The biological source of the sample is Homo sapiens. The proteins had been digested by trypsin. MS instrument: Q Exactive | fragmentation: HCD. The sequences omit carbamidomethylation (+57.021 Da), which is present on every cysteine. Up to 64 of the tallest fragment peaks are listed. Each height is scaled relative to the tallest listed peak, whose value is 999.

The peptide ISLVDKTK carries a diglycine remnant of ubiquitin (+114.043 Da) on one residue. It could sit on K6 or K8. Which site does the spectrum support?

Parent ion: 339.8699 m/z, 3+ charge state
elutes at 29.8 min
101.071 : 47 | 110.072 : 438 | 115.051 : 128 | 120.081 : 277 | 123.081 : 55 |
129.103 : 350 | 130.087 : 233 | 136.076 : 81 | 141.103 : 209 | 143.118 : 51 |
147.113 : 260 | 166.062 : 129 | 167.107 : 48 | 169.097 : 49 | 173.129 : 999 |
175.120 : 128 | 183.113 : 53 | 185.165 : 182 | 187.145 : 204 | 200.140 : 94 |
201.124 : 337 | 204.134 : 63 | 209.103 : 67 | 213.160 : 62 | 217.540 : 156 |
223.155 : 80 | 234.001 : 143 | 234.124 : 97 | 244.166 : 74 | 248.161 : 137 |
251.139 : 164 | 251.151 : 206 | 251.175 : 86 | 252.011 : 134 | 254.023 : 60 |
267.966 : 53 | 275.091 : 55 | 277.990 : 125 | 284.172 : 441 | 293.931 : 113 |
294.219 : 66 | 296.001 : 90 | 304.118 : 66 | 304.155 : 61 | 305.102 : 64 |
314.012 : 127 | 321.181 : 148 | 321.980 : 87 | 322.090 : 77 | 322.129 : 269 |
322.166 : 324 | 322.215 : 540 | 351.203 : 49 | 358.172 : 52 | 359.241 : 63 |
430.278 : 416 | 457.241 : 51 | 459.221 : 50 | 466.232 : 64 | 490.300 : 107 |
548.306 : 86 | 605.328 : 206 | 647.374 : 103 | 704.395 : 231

y1 at 147.113 and y2 at 248.161 will fit K6 but will not fit K8. Site assignment: K6 (ISLVDK(+114.04)TK).

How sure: secure
Peak labels: 147.11 (y1) | 248.16 (y2) | 490.30 (y3) | 605.33 (y4) | 704.40 (y5) | 201.12 (b2) | 129.10 (y1-H2O) | 130.09 (y1-NH3) | 183.11 (b2-H2O) | 173.13 (a2) | 457.24 (internal VDK(+114.04)) | 459.22 (internal DK(+114.04)T)